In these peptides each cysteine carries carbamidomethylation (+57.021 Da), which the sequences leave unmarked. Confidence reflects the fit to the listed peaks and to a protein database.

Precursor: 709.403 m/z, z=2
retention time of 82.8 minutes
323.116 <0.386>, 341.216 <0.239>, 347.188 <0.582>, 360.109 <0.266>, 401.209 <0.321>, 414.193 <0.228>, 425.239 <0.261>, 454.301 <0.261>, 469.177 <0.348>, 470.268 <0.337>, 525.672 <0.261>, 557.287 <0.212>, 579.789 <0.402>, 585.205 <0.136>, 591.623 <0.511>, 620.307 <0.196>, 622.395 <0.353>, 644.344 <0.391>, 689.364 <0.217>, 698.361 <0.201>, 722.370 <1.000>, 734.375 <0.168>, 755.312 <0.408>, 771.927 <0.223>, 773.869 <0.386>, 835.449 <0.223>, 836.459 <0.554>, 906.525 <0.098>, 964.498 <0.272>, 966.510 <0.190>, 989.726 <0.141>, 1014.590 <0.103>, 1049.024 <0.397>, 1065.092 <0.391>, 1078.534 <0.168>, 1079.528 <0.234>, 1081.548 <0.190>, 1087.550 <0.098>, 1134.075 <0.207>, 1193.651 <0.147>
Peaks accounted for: y(3) +AEK (347.188) | y(6) +LDF (722.370) | y(7) +I (835.449) | y(8) +E (964.498) | y(9) +N (1078.534) | b(4) (454.301) | y(11)-NH3++ (644.344) | b(8)-H2O (906.525) | LIN internal (341.216)
Matches:
- LLINEILDFAEK (0.90)
Modified residues: none; Explained intensity: 28%; Cleavages seen: 5 of 11; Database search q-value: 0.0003; Observed mass: 1416.791 Da

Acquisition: Material from Flavobacterium johnsoniae was analysed. Recorded for this sample: medium: CYE medium. Cleavage enzyme: trypsin. What were the spectra measured on? timsTOF Pro.